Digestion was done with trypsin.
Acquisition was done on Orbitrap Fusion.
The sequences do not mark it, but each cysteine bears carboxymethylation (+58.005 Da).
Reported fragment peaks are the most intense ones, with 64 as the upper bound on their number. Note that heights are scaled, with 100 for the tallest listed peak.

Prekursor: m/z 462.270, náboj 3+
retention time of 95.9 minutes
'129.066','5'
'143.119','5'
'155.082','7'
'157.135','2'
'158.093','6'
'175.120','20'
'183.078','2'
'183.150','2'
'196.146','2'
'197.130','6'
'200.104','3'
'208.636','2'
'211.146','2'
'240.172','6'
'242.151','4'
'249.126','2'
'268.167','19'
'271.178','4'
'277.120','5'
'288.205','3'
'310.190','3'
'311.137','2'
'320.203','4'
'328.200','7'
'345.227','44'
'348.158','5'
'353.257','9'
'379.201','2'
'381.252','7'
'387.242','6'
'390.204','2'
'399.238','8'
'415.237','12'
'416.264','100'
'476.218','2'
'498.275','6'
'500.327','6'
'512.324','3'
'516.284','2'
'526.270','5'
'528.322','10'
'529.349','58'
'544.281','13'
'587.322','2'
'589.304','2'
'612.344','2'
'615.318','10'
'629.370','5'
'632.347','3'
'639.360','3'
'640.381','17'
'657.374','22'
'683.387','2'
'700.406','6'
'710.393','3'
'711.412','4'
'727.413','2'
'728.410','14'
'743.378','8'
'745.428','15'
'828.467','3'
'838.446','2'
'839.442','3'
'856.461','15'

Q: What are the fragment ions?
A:
y1 +R	175.120
y2 +L	288.205
y3 +G	345.227
y4 +A	416.264
y4++	208.636
y5 +I	529.349
b2 +LP	211.146
b3 +G	268.167
b4 +I	381.252
b5 +F	528.322
b7 +EA	728.410
b8 +Q	856.461
y1-NH3	158.093
y2-NH3	271.178
y3-NH3	328.200
y4-NH3	399.238
y5-NH3	512.324
y6-NH3	640.381
b6-H2O	639.360
b7-H2O	710.393
b8-H2O	838.446
b8-NH3	839.442
a2	183.150
a3	240.172
a4	353.257
a5	500.327
a7	700.406
a8	828.467
AG internal	129.066
PG internal	155.082
AQ internal	200.104
QI internal	242.151
FE-CO internal	249.126
FE internal	277.120
FEA internal	348.158
IFE internal	390.204
PGIF internal	415.237
FEAQ internal	476.218
PGIFE internal	544.281
PGIFEA internal	615.318

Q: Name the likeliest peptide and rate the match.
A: LPGIFEAQIAGLR
Certainty: almost certain